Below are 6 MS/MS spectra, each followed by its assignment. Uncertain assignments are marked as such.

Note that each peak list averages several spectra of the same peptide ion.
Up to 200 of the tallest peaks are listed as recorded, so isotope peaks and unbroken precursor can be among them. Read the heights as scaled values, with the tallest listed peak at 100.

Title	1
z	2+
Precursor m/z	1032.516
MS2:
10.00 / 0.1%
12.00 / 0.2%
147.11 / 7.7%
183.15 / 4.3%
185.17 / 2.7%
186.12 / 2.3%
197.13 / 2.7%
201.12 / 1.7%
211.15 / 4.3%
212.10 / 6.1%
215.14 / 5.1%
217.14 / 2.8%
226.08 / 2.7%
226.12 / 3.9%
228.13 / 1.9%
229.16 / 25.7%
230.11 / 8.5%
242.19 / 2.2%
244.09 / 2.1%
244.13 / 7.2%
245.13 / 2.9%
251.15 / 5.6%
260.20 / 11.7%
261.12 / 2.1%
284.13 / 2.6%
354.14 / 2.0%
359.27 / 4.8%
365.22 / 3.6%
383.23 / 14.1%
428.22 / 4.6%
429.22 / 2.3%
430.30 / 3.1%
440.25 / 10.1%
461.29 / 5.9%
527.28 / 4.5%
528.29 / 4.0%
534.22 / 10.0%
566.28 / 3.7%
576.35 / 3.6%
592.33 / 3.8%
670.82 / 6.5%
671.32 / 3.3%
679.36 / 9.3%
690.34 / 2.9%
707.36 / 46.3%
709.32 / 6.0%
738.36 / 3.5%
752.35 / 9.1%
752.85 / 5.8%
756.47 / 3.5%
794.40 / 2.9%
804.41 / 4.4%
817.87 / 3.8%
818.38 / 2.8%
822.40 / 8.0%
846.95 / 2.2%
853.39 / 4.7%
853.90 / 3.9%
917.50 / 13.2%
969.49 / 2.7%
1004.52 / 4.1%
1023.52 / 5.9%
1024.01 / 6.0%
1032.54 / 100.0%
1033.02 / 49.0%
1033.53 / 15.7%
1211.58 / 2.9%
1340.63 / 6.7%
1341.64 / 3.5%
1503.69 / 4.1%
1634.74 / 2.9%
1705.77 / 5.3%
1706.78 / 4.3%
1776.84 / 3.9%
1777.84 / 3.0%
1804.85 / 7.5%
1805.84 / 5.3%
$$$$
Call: ENQPAMVRDVAEYMAVLK, probability 0.99
Assigned peaks: y1+ = 147.11; y2+ = 260.20; y3+ = 359.27; y4+ = 430.30; y15++ = 846.95; b2+ = 244.09; b11+ = 1211.58; b12+ = 1340.63; b12++ = 670.82; b13+ = 1503.69; b13++ = 752.35; b14+ = 1634.74; b14++ = 817.87; b15+ = 1705.77; b15++ = 853.39; b16+ = 1804.85; y2-H2O+ = 242.19; b2-H2O+ = 226.08; b3-H2O+ = 354.14; a16+ = 1776.84; b12++ M+1 = 671.32; b13++ M+1 = 752.85; b14++ M+1 = 818.38; b15++ M+1 = 853.90; b12+ M+1 = 1341.64; b15+ M+1 = 1706.78; a16+ M+1 = 1777.84; b16+ M+1 = 1805.84

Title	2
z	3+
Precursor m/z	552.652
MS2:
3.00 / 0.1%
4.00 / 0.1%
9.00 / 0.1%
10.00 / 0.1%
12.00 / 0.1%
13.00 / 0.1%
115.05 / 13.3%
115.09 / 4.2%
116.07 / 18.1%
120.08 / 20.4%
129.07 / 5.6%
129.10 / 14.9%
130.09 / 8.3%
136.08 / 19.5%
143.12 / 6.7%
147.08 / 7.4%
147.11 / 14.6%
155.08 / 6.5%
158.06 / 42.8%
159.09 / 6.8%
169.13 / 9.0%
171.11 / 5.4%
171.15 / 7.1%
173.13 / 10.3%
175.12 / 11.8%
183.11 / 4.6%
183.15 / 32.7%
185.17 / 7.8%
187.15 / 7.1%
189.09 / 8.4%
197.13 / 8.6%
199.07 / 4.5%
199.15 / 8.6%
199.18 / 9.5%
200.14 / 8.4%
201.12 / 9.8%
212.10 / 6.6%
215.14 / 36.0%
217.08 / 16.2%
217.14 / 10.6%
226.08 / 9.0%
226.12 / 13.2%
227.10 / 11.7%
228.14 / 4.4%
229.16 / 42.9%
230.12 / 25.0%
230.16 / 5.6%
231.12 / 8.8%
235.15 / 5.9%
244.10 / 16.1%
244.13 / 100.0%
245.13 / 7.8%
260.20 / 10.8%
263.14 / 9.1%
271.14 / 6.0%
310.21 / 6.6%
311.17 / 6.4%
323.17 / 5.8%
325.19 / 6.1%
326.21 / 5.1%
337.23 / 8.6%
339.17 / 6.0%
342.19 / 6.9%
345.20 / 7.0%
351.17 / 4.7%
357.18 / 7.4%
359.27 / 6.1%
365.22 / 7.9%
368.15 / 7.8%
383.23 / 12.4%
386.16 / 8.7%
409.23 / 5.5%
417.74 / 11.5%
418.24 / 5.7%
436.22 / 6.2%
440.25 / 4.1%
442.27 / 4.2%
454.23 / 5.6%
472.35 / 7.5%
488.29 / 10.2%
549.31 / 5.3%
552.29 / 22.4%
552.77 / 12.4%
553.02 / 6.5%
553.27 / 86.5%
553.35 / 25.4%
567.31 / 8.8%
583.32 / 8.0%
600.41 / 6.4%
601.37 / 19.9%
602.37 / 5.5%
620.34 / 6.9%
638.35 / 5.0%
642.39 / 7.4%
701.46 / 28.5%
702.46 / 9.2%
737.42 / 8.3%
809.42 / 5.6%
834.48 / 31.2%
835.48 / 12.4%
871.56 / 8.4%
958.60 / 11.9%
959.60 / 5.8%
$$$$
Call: ENLPLMSGLTQLVLK, probability 0.99
Assigned peaks: y1+ = 147.11; y2+ = 260.20; y3+ = 359.27; y4+ = 472.35; y5+ = 600.41; y6+ = 701.46; y8+ = 871.56; y9+ = 958.60; b2+ = 244.10; b3+ = 357.18; b4+ = 454.23; b5+ = 567.31; y1-H2O+ = 129.10; y1-NH3+ = 130.09; b2-H2O+ = 226.08; b3-H2O+ = 339.17; b4-H2O+ = 436.22; b5-H2O+ = 549.31; y6+ M+1 = 702.46; y9+ M+1 = 959.60

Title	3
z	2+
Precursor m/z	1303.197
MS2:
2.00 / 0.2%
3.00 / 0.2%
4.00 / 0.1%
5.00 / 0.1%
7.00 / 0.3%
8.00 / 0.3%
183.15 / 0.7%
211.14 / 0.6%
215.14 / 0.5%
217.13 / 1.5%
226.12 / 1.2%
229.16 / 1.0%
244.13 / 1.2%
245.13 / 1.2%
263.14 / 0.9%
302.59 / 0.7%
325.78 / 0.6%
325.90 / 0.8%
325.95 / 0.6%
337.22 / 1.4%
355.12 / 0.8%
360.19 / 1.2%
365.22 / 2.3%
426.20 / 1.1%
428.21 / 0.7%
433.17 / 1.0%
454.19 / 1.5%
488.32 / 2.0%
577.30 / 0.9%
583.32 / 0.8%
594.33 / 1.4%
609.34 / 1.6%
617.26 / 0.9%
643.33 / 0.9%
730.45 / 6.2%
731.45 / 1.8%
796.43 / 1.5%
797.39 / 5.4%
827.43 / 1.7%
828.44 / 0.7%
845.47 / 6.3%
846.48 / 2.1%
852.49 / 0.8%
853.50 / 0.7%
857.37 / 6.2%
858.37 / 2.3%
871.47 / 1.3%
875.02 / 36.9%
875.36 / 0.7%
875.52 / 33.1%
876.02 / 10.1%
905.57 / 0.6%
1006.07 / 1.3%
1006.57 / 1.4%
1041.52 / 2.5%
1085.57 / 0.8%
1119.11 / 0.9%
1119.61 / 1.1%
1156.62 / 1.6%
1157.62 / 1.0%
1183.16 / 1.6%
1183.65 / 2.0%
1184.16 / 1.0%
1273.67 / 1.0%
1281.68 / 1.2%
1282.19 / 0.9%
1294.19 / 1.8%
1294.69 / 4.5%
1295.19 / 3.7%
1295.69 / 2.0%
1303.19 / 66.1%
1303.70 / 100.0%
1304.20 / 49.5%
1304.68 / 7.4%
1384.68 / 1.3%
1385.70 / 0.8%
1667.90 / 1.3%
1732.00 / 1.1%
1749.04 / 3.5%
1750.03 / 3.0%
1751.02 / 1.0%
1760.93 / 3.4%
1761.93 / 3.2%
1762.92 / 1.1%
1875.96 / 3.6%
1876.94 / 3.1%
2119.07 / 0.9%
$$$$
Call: E(pyro)EKPEFDPILLRPVDDLELTVR, probability 0.90
Assigned peaks: y4+ = 488.32; y6+ = 730.45; y7+ = 845.47; y10+ = 1156.62; y15+ = 1749.04; y15++ = 875.02; y17++ = 1006.07; y19++ = 1119.11; y20++ = 1183.16; b7+ = 857.37; b15+ = 1760.93; b16+ = 1875.96; y15-NH3+ = 1732.00; prec-H2O++ = 1294.19; prec-NH3++ = 1294.69; prec++ = 1303.19; int. PI-CO = 183.15; int. PI = 211.14; int. LT = 215.14; y6+ M+1 = 731.45; y7+ M+1 = 846.48; b7+ M+1 = 858.37; y15++ M+1 = 875.52; y15++ M+2 = 876.02; y17++ M+1 = 1006.57; y19++ M+1 = 1119.61; y10+ M+1 = 1157.62; y20++ M+1 = 1183.65; y20++ M+2 = 1184.16; prec-NH3++ M+1 = 1295.19; prec-NH3++ M+2 = 1295.69; prec++ M+1 = 1303.70; prec++ M+2 = 1304.20; prec++ M+3 = 1304.68; y15+ M+1 = 1750.03; y15+ M+2 = 1751.02; b15+ M+1 = 1761.93; b15+ M+2 = 1762.92; b16+ M+1 = 1876.94

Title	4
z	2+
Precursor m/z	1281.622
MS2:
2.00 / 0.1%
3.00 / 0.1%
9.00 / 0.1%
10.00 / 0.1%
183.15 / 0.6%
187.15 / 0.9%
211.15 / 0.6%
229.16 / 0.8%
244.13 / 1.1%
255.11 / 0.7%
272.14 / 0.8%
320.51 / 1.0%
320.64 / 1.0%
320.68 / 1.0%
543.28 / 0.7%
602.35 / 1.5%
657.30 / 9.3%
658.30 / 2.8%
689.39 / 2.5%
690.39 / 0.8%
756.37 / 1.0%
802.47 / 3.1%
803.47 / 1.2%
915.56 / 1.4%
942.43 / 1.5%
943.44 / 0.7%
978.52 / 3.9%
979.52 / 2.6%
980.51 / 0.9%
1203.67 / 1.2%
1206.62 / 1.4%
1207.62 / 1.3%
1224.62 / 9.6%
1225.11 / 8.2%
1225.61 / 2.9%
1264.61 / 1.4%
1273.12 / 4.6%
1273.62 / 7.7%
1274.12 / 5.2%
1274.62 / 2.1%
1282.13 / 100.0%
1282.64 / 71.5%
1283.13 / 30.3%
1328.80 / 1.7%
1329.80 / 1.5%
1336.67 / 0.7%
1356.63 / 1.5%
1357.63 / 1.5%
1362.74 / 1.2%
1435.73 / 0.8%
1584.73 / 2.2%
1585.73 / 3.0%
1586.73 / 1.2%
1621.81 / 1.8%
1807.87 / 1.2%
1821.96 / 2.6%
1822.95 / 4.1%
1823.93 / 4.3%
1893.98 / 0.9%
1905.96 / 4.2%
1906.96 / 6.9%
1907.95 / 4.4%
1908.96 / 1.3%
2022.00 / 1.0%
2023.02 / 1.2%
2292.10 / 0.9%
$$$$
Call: DRGNVDVGEWVEVEPFNALFGGR, probability 0.90
Assigned peaks: y9+ = 978.52; y11+ = 1206.62; y17+ = 1905.96; b2+ = 272.14; b6+ = 657.30; b7+ = 756.37; b9+ = 942.43; b12+ = 1356.63; b14+ = 1584.73; b2-NH3+ = 255.11; prec-NH3++ = 1273.12; b6+ M+1 = 658.30; b9+ M+1 = 943.44; y9+ M+1 = 979.52; y9+ M+2 = 980.51; y11+ M+1 = 1207.62; prec-NH3++ M+1 = 1273.62; prec-NH3++ M+2 = 1274.12; prec-NH3++ M+3 = 1274.62; b12+ M+1 = 1357.63; b14+ M+1 = 1585.73; b14+ M+2 = 1586.73; y17+ M+1 = 1906.96; y17+ M+2 = 1907.95; y17+ M+3 = 1908.96

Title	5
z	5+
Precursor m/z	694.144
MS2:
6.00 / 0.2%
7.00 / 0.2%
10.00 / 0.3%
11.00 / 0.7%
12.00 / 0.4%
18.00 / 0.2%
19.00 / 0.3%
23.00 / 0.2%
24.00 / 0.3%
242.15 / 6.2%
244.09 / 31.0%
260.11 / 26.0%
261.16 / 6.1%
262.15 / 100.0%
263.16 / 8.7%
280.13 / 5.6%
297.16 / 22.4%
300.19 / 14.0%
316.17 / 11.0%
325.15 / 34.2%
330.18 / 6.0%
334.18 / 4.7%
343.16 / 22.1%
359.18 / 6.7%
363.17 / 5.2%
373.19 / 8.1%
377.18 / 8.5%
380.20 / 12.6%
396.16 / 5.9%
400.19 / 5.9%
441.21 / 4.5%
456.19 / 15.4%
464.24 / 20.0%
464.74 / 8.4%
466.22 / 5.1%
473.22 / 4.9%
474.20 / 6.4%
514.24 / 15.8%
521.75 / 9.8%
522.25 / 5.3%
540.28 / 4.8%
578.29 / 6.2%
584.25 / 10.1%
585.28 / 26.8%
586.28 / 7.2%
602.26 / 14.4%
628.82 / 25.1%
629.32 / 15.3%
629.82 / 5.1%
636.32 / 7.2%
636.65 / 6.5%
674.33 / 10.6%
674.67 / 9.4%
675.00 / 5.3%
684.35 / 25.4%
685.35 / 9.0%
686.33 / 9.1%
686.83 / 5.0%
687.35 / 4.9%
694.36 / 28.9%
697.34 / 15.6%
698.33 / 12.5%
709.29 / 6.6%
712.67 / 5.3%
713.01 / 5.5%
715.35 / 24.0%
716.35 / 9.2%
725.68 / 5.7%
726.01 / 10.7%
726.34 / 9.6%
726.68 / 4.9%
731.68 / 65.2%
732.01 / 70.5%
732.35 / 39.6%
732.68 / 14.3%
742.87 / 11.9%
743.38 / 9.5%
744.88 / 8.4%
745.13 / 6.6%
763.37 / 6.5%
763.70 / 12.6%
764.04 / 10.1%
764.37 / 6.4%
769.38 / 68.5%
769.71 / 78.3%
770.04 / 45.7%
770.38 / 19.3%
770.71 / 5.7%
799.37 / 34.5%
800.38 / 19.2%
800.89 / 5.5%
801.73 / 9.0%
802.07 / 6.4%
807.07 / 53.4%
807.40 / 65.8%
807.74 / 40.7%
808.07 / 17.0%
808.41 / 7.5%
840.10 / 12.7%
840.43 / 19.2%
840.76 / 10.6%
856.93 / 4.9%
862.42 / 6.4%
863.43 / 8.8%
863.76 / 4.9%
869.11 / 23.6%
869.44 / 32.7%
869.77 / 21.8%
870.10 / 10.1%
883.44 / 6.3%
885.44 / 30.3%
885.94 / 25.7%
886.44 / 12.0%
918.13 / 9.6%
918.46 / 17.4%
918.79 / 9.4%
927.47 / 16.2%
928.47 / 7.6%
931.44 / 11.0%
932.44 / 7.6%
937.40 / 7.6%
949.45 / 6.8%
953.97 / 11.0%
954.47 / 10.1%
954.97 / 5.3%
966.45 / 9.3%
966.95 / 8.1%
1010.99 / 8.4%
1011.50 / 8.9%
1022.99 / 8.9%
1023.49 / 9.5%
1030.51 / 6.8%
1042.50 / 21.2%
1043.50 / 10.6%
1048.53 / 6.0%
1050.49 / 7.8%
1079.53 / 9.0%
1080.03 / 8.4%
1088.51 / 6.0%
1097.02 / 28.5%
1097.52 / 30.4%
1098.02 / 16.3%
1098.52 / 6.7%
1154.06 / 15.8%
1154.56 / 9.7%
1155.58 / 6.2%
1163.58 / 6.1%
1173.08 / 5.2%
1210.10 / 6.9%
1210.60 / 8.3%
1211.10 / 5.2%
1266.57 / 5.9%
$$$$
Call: ENVMQLFSVLLGDNHGLDIDTLDKDVAHDSR, probability 0.99
Assigned peaks: y2+ = 262.15; y3+ = 377.18; y4+ = 514.24; y5+ = 585.28; y6+ = 684.35; y7+ = 799.37; y7++ = 400.19; y8+ = 927.47; y8++ = 464.24; y9+ = 1042.50; y9++ = 521.75; y10+ = 1155.58; y10++ = 578.29; y11++ = 628.82; y12++ = 686.33; y13++ = 742.87; y15++ = 856.93; y16++ = 885.44; y17++ = 953.97; y17+++ = 636.32; y18++ = 1010.99; y18+++ = 674.33; y19+++ = 712.67; y20++ = 1097.02; y20+++ = 731.68; y21+++ = 769.38; y22++ = 1210.10; y22+++ = 807.07; y23+++ = 840.10; y24+++ = 869.11; y25+++ = 918.13; b2+ = 244.09; b3+ = 343.16; b4+ = 474.20; b5+ = 602.26; b6+ = 715.35; b7+ = 862.42; b8+ = 949.45; b9+ = 1048.53; y20-NH3++ = 1088.51; b3-H2O+ = 325.15; b4-H2O+ = 456.19; b5-H2O+ = 584.25; b6-H2O+ = 697.34; b6-NH3+ = 698.33; b8-H2O+ = 931.44; b9-H2O+ = 1030.51; a6+ = 687.35; int. QL = 242.15; int. MQ = 260.11; int. LF = 261.16; int. SVL = 300.19; int. FSV-H2O = 316.17; int. FSV = 334.18; int. VMQ = 359.18; int. MQL = 373.19; int. NVMQ = 473.22; y2+ M+1 = 263.16; y8++ M+1 = 464.74; y9++ M+1 = 522.25; y5+ M+1 = 586.28; y11++ M+1 = 629.32; y11++ M+2 = 629.82; y17+++ M+1 = 636.65; y18+++ M+1 = 674.67; y18+++ M+2 = 675.00; y6+ M+1 = 685.35; y12++ M+1 = 686.83; y19+++ M+1 = 713.01; b6+ M+1 = 716.35; y20+++ M+1 = 732.01; y20+++ M+2 = 732.35; y20+++ M+3 = 732.68; y13++ M+1 = 743.38; y21+++ M+1 = 769.71; y21+++ M+2 = 770.04; y21+++ M+3 = 770.38; y7+ M+1 = 800.38; y22+++ M+1 = 807.40; y22+++ M+2 = 807.74; y22+++ M+3 = 808.07; y23+++ M+1 = 840.43; y23+++ M+2 = 840.76; y24+++ M+1 = 869.44; y24+++ M+2 = 869.77; y24+++ M+3 = 870.10; y16++ M+1 = 885.94; y16++ M+2 = 886.44; y25+++ M+1 = 918.46; y25+++ M+2 = 918.79; y8+ M+1 = 928.47; b8-H2O+ M+1 = 932.44; y17++ M+1 = 954.47; y17++ M+2 = 954.97; y18++ M+1 = 1011.50; y9+ M+1 = 1043.50; y20++ M+1 = 1097.52; y20++ M+2 = 1098.02; y20++ M+3 = 1098.52; y22++ M+1 = 1210.60; y22++ M+2 = 1211.10

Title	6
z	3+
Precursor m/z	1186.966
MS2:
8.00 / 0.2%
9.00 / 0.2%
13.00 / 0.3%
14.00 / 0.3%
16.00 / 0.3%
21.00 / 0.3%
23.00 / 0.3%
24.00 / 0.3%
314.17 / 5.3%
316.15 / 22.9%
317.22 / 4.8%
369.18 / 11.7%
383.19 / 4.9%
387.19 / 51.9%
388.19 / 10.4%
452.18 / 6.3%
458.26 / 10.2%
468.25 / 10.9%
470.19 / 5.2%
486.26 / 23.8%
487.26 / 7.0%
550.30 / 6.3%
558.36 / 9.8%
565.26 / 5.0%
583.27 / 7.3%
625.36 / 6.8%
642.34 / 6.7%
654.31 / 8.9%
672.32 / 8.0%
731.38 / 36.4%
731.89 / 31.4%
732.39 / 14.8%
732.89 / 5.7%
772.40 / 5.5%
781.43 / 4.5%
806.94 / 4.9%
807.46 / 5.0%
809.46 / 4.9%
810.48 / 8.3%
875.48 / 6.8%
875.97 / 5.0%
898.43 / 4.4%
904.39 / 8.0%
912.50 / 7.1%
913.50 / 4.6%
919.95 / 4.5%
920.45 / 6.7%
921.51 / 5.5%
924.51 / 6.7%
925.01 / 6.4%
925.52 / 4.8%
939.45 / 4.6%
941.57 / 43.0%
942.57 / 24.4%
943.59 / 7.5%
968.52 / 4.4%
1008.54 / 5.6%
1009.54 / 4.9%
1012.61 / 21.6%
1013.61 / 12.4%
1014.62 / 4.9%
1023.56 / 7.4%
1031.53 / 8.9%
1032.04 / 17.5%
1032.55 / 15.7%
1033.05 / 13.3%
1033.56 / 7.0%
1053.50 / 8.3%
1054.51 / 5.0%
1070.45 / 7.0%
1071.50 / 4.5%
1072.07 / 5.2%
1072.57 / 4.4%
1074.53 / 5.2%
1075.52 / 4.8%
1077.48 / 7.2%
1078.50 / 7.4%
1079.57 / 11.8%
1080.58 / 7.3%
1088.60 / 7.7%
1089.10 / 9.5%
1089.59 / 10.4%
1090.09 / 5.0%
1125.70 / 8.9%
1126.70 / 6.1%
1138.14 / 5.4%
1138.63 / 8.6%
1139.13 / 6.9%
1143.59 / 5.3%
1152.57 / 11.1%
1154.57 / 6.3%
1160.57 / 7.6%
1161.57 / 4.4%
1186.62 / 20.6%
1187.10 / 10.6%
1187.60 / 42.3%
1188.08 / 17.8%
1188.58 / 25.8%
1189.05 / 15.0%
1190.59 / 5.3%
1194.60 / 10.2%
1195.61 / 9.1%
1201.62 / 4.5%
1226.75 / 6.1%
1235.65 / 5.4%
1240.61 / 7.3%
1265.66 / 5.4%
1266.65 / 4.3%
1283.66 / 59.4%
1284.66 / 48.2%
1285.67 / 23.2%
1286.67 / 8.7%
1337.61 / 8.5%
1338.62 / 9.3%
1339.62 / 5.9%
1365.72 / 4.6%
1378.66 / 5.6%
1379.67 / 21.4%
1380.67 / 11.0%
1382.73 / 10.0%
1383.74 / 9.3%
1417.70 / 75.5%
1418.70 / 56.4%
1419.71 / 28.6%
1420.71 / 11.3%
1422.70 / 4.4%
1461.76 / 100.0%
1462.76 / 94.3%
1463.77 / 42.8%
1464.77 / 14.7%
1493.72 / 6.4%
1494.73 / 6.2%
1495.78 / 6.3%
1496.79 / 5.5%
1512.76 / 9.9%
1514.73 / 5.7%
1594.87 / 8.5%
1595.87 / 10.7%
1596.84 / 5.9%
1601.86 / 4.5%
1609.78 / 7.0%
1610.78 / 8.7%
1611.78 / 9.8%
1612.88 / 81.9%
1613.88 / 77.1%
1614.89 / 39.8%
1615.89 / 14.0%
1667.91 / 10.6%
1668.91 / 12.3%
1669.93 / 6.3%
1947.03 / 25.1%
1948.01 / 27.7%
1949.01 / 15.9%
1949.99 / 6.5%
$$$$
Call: ELALQSGLAHKGDVVVMVSGALVPSGTTN(deam)TASVHVL, probability 0.35; alternatively ELALQ(deam)SGLAHKGDVVVMVSGALVPSGTTNTASVHVL, probability 0.20
Assigned peaks for the first candidate: y6+ = 625.36; b3+ = 314.17; b6+ = 642.34; b16++ = 809.46; b18++ = 924.51; b21++ = 1032.04; b22++ = 1088.60; b23++ = 1138.14; y14-H2O+ = 1365.72; b21-NH3++ = 1023.56; b22-H2O++ = 1079.57; b18++ M+1 = 925.01; b18++ M+2 = 925.52; b21++ M+1 = 1032.55; b21++ M+2 = 1033.05; b21++ M+3 = 1033.56; b22++ M+1 = 1089.10; b22++ M+2 = 1089.59; b22++ M+3 = 1090.09; b23++ M+1 = 1138.63; b23++ M+2 = 1139.13

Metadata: Source species: Escherichia coli. Fragmentation was carried out by HCD.